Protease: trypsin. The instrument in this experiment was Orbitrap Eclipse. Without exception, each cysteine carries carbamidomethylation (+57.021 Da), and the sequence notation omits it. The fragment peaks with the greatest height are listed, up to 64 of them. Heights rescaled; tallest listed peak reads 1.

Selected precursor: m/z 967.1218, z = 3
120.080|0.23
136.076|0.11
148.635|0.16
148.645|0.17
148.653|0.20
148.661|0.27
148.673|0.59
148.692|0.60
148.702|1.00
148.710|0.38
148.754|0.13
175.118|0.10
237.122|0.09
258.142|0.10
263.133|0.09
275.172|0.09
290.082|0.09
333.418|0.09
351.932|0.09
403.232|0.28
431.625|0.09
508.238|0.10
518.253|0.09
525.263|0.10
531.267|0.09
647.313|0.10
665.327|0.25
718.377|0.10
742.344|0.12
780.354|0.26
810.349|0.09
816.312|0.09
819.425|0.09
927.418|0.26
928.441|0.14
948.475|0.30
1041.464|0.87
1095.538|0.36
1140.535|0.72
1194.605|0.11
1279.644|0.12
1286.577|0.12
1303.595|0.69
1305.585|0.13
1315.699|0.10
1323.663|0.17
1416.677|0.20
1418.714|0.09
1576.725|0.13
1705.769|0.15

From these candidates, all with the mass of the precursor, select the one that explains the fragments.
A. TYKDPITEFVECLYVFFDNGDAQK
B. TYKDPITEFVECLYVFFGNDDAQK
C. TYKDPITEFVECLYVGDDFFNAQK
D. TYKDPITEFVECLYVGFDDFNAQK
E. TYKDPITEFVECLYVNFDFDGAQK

Answer: E (TYKDPITEFVECLYVNFDFDGAQK). b and y ions matched in the spectrum: 16 for A, 15 for B, 15 for C, 15 for D and 20 for E.

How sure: 0.99
Fragment ions:
120.080  immonium F
136.076  immonium Y
237.122  a2
258.142  y2-NH3
275.172  y2
290.082  EC internal
403.232  y4
508.238  b4
518.253  y5
647.313  y6-H2O
665.327  y6
718.377  b6
742.344  b12^2
780.354  y7
819.425  b7
927.418  y8
948.475  b8
1041.464  y9
1095.538  b9
1140.535  y10
1194.605  b10
1286.577  y11-NH3
1303.595  y11
1323.663  b11
1416.677  y12
1576.725  y13
1705.769  y14